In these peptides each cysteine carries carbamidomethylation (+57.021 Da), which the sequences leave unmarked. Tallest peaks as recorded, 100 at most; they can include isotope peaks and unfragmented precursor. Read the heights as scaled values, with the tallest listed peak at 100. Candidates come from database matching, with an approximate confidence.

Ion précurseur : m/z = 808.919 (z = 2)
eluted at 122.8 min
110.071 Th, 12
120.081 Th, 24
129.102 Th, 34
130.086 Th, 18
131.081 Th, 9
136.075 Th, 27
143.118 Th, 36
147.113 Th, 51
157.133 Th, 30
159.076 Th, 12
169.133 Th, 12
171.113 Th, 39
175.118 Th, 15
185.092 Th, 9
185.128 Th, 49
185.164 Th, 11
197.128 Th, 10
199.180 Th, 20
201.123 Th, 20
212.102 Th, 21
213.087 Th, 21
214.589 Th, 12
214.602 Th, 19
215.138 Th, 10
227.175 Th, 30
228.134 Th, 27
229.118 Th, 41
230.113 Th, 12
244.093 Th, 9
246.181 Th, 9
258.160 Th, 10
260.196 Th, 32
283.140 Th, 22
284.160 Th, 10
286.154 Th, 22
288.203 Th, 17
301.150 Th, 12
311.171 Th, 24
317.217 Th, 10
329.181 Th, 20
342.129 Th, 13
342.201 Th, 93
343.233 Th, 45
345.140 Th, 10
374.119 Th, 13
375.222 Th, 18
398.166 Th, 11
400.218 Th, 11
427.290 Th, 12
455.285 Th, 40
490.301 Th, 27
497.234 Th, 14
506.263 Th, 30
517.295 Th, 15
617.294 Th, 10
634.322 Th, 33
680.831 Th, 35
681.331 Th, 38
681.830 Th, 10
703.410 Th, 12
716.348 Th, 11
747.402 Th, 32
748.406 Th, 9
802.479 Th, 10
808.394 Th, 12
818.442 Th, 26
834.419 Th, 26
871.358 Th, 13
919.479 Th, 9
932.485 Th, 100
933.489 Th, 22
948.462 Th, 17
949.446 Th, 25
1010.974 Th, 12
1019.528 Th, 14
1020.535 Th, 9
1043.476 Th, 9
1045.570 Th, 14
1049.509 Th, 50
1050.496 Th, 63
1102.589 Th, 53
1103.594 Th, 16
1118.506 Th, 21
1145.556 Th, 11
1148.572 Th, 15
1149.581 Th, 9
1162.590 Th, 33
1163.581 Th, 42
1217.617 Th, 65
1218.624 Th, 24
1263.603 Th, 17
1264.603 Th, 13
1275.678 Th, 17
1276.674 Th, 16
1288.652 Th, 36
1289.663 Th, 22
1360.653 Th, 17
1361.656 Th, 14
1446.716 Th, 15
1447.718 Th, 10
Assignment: VAGTADGINALQMDIK
Conf.: very high, 99%
Other candidates: none
Modifications: none
Cleavages seen: 14 of 15
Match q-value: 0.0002
Order taken from the database: V1-A2
Peak assignments: y1 (147.11), y2 (260.20), y3 (375.22), y4 (506.26), y5 (634.32), y6 (747.40), y7 (818.44), y8 (932.49), y9 (1045.57), y10 (1102.59), y11 (1217.62), y12 (1288.65), y14 (1446.72), b2 (171.11), b3 (228.13), b4 (329.18), b5 (400.22), y1-H2O (129.10), y1-NH3 (130.09), y5-NH3 (617.29), b4-H2O (311.17), b6-H2O (497.23), a2 (143.12), int(AGT-H2O) (212.10), int(AGT) (230.11), int(ADG) (244.09), int(AGTA) (301.15), int(GTAD) (345.14), y6 isotope (748.41), y8 isotope (933.49), y10 isotope (1103.59), y11 isotope (1218.62), y12 isotope (1289.66), y14 isotope (1447.72)

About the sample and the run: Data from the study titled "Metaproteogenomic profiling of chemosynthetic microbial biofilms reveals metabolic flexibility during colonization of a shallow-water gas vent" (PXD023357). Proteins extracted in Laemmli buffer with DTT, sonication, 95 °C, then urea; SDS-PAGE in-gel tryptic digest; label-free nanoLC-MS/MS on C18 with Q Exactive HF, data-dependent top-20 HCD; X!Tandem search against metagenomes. Sample details: organism: microbial mat metagenome (Epsilon- and Gammaproteobacteria); material: filamentous microbial biofilm; setting: shallow-water marine gas vent, about 3 m depth; extract: total protein, Laemmli buffer and urea, in-gel trypsin digest; method: label-free nanoLC-MS/MS, C18, Q Exactive HF, data-dependent acquisition. The proteins underwent trypsin digestion.